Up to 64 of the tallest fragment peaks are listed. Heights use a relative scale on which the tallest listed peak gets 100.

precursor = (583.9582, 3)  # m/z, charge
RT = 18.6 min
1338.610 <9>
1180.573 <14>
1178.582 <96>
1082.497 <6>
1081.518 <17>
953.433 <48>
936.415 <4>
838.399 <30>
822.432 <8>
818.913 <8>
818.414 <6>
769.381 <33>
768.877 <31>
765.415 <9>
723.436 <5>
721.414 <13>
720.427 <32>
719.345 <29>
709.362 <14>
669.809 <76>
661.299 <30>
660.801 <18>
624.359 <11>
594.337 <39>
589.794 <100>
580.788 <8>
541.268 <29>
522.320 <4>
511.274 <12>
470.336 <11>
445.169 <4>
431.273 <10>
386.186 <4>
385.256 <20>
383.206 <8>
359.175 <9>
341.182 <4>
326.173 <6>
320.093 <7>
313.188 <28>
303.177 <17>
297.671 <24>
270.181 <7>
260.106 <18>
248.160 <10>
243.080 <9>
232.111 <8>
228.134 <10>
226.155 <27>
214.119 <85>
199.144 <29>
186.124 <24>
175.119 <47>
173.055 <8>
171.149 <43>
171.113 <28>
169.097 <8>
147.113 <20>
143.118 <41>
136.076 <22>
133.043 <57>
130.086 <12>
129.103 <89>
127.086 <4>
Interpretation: [+43.0058]-AVVVC[+57.0215]PKDEDYKQR
P(correct): 0.99
Modifications: carbamylation on the N-terminus and carbamidomethylation on C5; Explained intensity: 72%; Taxon: Homo sapiens; Precursor neutral mass: 1748.853 Da; Stretches of unproven order: none
Interpreted peaks: 175.119 is y1, 303.177 is y2, 431.273 is y3, 594.337 is y4, 297.671 is y4^2, 709.362 is y5, 838.399 is y6, 953.433 is y7, 1081.518 is y8, 541.268 is y8^2, 1178.582 is y9, 589.794 is y9^2, 1338.610 is y10, 669.809 is y10^2, 719.345 is y11^2, 768.877 is y12^2, 818.414 is y13^2, 214.119 is b2, 313.188 is b3, 936.415 is y7-NH3, 580.788 is y9-H2O^2, 660.801 is y10-H2O^2, 661.299 is y10-NH3^2, 186.124 is a2, 171.149 is VV-CO internal, 199.144 is VV internal, 226.155 is PK internal, 232.111 is VC[+57.0215]-CO internal, 260.106 is VC[+57.0215] internal, 341.182 is PKD internal, 359.175 is VVC[+57.0215] internal, 386.186 is C[+57.0215]PK internal, 133.043 is Imm-C(cam), 136.076 is Imm-Y, 769.381 is y12^2 M+1, 818.913 is y13^2 M+1

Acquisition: The analysed material came from Homo sapiens. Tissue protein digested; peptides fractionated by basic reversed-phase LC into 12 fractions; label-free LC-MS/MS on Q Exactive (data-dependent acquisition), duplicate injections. Recorded for this sample: material: lung tissue; clinical group: adjacent non-tumor lung; method: label-free LC-MS/MS, Q Exactive, basic reversed-phase fractionation; fraction: bRPLC fraction 02. enzyme=trypsin. Fragmentation | HCD.